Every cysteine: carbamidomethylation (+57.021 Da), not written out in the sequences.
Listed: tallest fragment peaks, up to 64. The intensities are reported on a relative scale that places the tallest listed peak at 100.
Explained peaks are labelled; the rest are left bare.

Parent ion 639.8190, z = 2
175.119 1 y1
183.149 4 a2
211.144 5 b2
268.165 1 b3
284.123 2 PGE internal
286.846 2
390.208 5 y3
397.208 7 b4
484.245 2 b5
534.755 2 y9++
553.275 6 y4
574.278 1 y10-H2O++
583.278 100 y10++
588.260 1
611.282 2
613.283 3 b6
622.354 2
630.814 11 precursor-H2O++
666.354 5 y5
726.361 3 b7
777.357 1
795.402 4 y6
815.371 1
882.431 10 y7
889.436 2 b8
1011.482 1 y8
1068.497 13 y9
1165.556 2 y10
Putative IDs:
#1 LPGESELYSQR	confident, 99%
Elemental formula: C55H87N15O20; Theoretical neutral mass: 1277.6252 Da; Precursor error: -1.4 ppm; Explained intensity: 96%; Bonds covered: 9 of 10; Measured neutral mass: 1277.623 Da; Residues the ladder does not order: S9-Q10

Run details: Recorded for this sample: run type: standard. Fragmentation used: HCD. Sample: chemically synthesised peptides.